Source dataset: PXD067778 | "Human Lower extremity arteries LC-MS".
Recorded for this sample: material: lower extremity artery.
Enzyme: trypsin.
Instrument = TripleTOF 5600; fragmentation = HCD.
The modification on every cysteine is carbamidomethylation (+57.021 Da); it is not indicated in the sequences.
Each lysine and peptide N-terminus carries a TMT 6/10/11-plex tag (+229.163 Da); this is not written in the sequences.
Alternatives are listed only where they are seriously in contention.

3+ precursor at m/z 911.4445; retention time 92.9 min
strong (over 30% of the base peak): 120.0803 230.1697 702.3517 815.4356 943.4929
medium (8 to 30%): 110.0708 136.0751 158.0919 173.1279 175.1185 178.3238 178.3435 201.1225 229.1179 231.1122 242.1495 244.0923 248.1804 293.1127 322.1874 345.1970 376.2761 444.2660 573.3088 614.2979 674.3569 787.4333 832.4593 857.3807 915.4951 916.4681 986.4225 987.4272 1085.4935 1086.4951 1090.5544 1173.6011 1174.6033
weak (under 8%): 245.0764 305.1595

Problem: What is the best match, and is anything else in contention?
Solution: DVEELQFTVEDLVEGGEYEFR - 99%

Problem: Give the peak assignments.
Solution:
702.3517 → b4
815.4356 → b5
120.0803 → imm F
943.4929 → b6
230.1697 → cleaved tag
573.3088 → b3
175.1185 → y1
322.1874 → y2
857.3807 → y7
136.0751 → imm Y
987.4272 → y8+i
986.4225 → y8
345.1970 → b1
201.1225 → int TV
674.3569 → a4
173.1279 → int TV-CO
1086.4951 → y9+i
444.2660 → b2
1174.6033 → b8-H2O+i
158.0919 → y1-NH3
1085.4935 → y9
244.0923 → int EGG
614.2979 → y4
1090.5544 → b7
242.1495 → int LQ
229.1179 → int VE
1173.6011 → b8-H2O
915.4951 → a6
293.1127 → int EY
245.0764 → int ED
305.1595 → y2-NH3

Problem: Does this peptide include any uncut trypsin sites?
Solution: Missed sites: 0.

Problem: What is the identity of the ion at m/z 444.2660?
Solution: m/z 444.2660 corresponds to b2, i.e. the first 2 residues (DV), charge 1+.

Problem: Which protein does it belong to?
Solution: Titin (TTN, Q8WZ42), residues 16997 to 17017.

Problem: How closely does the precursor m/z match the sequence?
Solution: Taking 911.4429 as the calculated m/z, the error equals +1.8 ppm.